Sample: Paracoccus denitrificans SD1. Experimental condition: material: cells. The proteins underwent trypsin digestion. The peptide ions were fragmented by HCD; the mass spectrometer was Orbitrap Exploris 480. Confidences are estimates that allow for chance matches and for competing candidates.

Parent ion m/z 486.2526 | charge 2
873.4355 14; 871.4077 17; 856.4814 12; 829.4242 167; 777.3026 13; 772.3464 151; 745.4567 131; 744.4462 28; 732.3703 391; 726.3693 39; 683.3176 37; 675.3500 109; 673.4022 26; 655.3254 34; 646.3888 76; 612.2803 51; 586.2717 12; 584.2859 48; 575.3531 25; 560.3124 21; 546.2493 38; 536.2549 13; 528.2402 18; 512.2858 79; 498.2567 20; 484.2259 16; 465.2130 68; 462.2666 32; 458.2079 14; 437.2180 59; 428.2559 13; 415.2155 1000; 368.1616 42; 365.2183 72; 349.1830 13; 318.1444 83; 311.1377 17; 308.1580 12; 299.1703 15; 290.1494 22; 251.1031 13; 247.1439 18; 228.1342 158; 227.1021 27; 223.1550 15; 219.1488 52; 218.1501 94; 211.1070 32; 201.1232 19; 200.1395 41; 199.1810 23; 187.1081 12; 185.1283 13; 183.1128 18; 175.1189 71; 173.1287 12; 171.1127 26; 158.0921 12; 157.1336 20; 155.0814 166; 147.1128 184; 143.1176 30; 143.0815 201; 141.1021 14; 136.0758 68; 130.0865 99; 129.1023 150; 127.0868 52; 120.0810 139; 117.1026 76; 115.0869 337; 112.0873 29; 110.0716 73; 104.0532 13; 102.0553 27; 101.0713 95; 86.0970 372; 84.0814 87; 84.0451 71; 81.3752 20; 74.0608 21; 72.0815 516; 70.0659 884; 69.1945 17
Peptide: AAPGYFFAK
Estimated probability: 99%
Alternative assignments: none found
Explained intensity: 62%
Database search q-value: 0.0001
Marked peaks: 70.0659 -> imm P | 84.0814 -> imm K-NH3 | 115.0869 -> a2 | 120.0810 -> imm F | 127.0868 -> PG-CO internal | 129.1023 -> y1-H2O | 130.0865 -> y1-NH3 | 136.0758 -> imm Y | 143.0815 -> b2 | 147.1128 -> y1 | 155.0814 -> PG internal | 200.1395 -> y2-H2O | 201.1232 -> y2-NH3 | 218.1501 -> y2 | 311.1377 -> YF internal | 318.1444 -> PGY internal | 365.2183 -> y3 | 368.1616 -> GYF internal | 415.2155 -> y7++ | 458.2079 -> YFF internal | 465.2130 -> PGYF internal | 512.2858 -> y4 | 612.2803 -> PGYFF internal | 675.3500 -> y5 | 683.3176 -> PGYFFA internal | 732.3703 -> y6 | 829.4242 -> y7